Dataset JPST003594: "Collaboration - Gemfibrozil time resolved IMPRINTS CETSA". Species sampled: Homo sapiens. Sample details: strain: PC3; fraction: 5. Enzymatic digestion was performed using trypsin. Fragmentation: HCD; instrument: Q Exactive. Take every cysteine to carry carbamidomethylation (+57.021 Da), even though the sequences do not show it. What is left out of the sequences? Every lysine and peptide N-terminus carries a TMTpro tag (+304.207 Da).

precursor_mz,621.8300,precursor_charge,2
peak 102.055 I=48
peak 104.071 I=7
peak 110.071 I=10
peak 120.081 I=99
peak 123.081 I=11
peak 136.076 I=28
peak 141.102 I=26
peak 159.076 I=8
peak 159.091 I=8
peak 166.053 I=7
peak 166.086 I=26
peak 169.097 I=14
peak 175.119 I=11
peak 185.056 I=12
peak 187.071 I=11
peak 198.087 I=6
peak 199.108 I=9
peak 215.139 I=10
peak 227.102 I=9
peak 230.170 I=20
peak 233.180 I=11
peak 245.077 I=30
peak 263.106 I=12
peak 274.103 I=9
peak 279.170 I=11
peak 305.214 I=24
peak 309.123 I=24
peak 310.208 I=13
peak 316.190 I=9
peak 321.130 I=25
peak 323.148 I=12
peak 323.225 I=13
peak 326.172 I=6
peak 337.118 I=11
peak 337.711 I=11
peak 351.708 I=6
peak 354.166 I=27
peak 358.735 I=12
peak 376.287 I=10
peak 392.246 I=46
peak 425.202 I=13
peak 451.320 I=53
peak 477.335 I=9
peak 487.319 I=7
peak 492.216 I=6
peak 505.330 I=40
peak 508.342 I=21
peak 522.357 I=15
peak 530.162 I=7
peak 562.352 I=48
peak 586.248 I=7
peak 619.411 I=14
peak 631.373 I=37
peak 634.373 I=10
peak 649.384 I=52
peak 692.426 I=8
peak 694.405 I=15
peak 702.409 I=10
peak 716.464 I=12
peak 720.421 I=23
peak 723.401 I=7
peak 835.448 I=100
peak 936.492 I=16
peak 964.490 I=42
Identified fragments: 102.055 immonium E | 120.081 immonium F | 159.076 internal SA | 166.086 y1 | 187.071 internal AD | 245.077 internal DE | 274.103 internal SAD | 279.170 y2 | 305.214 whole tag | 392.246 b1 | 477.335 a2 | 487.319 b2-H2O | 505.330 b2 | 562.352 b3 | 631.373 b4-H2O | 649.384 b4 | 692.426 a5 | 702.409 b5-H2O | 720.421 b5 | 835.448 b6 | 936.492 a7 | 964.490 b7
Sequence: SLGSADELF
Estimated confidence: 0.99
PTMs: only the fixed ones
Formula: C49[13C]7H88N10[15N]2O19
Matched intensity: 55%
Bonds covered: 8 of 8
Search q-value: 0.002
Species: Homo sapiens
Precursor neutral mass: 1241.645 Da
Order not fixed by the main ion series: none